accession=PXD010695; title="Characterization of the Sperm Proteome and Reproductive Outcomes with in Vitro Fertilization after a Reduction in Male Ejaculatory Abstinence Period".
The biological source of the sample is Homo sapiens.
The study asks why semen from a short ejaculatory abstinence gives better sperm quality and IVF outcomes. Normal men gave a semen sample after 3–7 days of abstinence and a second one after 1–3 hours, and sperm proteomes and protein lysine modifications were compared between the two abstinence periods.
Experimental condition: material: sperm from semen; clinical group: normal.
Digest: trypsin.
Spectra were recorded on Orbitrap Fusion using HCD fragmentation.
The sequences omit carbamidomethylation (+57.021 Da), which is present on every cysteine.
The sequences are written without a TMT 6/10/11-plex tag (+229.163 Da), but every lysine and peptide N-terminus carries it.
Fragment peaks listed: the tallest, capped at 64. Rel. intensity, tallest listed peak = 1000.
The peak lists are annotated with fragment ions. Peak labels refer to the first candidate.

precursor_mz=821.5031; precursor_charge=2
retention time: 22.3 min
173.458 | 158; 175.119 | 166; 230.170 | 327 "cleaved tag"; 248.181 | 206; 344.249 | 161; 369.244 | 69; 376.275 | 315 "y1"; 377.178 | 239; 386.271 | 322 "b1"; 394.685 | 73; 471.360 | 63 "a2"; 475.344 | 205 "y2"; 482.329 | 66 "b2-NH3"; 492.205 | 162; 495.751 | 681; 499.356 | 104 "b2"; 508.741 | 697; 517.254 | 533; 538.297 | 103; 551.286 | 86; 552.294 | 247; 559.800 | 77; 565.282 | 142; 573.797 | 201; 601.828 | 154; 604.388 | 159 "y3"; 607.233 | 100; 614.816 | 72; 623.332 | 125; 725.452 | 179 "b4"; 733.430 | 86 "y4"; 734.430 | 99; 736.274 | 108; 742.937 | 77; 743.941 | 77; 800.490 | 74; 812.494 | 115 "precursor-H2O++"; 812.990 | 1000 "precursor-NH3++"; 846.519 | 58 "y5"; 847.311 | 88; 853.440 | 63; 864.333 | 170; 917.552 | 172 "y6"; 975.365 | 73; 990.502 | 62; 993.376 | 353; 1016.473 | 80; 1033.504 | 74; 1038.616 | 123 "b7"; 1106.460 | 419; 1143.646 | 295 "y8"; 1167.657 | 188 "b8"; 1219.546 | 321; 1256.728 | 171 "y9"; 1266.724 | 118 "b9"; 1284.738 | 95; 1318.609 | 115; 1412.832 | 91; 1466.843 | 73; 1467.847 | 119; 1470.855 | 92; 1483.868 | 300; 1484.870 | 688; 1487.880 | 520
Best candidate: RLPEAIEEVK (confidence 99%)
Modified residues: only the fixed ones
Formula: C68[13C]8H130N16[15N]2O21
Mass error: +3.0 ppm
Intensity explained: 32%
Backbone bonds with an ion: 8 of 9
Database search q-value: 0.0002
From protein: Glyoxylate reductase/hydroxypyruvate reductase (GRHPR, Q9UBQ7)
Protein positions: 125-134
Species: Homo sapiens
Neutral mass: 1640.992 Da
Order not fixed by the main ion series: P3-E4